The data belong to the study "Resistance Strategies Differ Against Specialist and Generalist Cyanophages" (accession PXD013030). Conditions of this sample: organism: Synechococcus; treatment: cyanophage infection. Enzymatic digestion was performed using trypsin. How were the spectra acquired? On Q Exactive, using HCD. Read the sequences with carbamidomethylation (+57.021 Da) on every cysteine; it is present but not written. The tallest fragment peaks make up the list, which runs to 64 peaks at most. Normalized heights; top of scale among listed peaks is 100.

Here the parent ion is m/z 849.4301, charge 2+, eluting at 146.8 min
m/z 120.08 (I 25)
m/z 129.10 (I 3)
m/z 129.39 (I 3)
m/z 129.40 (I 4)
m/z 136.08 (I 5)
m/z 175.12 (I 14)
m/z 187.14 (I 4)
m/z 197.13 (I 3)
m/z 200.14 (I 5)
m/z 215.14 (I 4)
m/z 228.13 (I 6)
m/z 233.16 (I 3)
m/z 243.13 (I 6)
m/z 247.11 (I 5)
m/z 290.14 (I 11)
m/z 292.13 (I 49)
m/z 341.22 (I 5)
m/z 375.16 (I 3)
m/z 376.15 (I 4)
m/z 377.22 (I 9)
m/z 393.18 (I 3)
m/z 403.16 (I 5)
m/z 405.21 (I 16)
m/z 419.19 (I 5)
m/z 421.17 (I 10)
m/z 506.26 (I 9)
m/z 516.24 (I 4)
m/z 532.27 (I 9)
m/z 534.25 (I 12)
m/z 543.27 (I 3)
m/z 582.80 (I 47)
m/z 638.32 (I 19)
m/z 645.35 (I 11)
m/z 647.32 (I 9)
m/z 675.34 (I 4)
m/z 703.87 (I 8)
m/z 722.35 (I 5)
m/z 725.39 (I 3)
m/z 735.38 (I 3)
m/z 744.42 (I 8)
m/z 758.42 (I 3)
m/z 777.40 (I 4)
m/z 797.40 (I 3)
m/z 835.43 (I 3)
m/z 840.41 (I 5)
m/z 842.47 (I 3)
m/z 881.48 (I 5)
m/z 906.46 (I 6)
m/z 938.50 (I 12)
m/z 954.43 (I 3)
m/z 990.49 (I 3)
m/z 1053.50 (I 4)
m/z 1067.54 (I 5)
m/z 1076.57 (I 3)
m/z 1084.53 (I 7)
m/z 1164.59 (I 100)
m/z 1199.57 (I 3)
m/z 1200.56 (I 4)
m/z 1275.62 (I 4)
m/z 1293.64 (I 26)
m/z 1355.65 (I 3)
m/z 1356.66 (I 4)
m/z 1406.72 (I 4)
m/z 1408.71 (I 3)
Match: SGFIEPEGHVILEDR (confidence 99%)
Modifications: none; Elemental formula: C75H116N20O25; Theoretical neutral mass: 1696.8420 Da; Matched intensity: 77%; Backbone bonds with an ion: 13 of 14; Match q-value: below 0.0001
Fragment assignments: 175.12 -> y1 | 290.14 -> y2 | 419.19 -> y3 | 532.27 -> y4 | 645.35 -> y5 | 744.42 -> y6 | 881.48 -> y7 | 938.50 -> y8 | 1067.54 -> y9 | 1164.59 -> y10 | 582.80 -> y10(2+) | 1293.64 -> y11 | 647.32 -> y11(2+) | 1406.72 -> y12 | 703.87 -> y12(2+) | 777.40 -> y13(2+) | 292.13 -> b3 | 405.21 -> b4 | 534.25 -> b5 | 954.43 -> b9 | 1053.50 -> b10 | 1408.71 -> b13 | 1275.62 -> y11-H2O | 638.32 -> y11-H2O(2+) | 797.40 -> y14-NH3(2+) | 516.24 -> b5-H2O | 377.22 -> a4 | 506.26 -> a5 | 215.14 -> IE-CO internal | 243.13 -> IE internal | 120.08 -> imm(F)